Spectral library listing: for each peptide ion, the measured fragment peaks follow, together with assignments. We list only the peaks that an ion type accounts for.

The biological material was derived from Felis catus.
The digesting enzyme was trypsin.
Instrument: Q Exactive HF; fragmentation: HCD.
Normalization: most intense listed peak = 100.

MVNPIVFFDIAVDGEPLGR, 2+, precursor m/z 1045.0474
> 183.150 14 internal PI-CO
> 203.121 21 a2
> 211.143 22 internal PI
> 212.103 13 internal NP
> 231.115 18 b2
> 325.188 16 internal NPI
> 345.157 18 b3
> 442.212 17 b4
> 442.276 60 y4
> 628.339 94 y6
> 743.366 13 y7
> 913.472 46 y9
> 1026.554 25 y10
> 1141.589 19 y11
> 1288.646 72 y12
> 1435.708 100 y13
> 1534.790 42 y14
Confidence: firm